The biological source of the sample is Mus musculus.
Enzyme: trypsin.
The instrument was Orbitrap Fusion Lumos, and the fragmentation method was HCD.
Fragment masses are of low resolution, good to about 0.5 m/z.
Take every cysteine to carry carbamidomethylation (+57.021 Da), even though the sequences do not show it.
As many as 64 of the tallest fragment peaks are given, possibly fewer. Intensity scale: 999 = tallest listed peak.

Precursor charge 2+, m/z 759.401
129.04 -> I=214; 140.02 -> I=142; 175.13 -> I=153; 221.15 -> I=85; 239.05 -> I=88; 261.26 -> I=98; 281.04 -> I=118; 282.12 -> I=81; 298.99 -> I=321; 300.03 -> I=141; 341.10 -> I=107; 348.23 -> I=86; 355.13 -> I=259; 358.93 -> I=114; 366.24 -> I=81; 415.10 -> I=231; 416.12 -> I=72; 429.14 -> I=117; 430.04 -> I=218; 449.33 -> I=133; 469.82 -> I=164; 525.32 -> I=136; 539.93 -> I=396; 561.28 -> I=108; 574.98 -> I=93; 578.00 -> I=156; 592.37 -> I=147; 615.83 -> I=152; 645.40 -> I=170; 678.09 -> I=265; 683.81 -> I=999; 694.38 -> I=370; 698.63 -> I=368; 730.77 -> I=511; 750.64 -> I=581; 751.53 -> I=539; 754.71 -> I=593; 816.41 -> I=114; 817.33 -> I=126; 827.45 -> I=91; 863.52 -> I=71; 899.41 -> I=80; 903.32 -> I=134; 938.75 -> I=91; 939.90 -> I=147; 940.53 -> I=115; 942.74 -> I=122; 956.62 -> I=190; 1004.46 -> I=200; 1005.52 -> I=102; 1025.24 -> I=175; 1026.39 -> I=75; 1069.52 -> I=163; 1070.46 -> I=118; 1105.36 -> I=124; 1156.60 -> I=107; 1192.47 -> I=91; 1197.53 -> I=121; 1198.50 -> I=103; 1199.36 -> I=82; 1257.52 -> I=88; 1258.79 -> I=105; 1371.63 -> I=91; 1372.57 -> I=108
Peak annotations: 129.04 = y1-H2O; 261.26 = y2; 449.33 = y4; 561.28 = y5-NH3; 578.00 = y5; 698.63 = b6; 750.64 = p-H2O++; 827.45 = b7; 940.53 = b8; 1069.52 = b9; 1070.46 = b9 M+1; 1156.60 = b10; 1257.52 = b11; 1371.63 = b12
Peptide: LATQRQEIESTNK
How sure: 0.99
Protein: Intersectin-1 (Itsn1, Q9Z0R4)
Taxon: Mus musculus
Observed mass: 1516.787 Da
Residues the ladder does not order: L1-Q6